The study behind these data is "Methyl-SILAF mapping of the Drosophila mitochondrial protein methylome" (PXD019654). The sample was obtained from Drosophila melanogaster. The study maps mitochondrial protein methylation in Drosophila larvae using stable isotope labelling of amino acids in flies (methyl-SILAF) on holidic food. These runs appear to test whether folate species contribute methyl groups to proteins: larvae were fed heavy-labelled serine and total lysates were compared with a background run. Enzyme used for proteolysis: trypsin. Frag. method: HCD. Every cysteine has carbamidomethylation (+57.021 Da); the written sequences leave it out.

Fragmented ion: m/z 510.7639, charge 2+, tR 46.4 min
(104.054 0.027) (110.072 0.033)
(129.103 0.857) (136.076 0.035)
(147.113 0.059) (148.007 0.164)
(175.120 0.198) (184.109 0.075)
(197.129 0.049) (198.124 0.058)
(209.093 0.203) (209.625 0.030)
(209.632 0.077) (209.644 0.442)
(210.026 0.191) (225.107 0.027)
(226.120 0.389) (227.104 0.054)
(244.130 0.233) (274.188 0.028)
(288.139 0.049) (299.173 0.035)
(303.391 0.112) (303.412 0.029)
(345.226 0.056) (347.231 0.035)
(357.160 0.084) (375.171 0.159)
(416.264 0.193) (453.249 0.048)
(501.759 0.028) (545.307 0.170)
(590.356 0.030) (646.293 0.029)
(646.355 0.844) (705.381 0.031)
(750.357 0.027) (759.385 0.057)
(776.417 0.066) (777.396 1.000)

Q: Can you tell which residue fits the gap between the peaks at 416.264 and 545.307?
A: The residue mass of glutamate (E) is 129.043, which matches the gap of 129.043.

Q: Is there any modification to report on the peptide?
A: None to report.

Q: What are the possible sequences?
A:
- DKMTEAAVR, 0.99

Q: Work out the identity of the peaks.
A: 175.120 [y1]; 274.188 [y2]; 345.226 [y3]; 416.264 [y4]; 545.307 [y5]; 646.355 [y6]; 777.396 [y7]; 453.249 [y8++]; 244.130 [b2]; 375.171 [b3]; 759.385 [y7-H2O]; 226.120 [b2-H2O]; 227.104 [b2-NH3]; 357.160 [b3-H2O]; 501.759 [parent-H2O++]; 104.054 [Imm-M]

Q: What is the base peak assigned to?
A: The m/z 777.396 peak is y7, meaning the last 7 residues (MTEAAVR), charge 1+.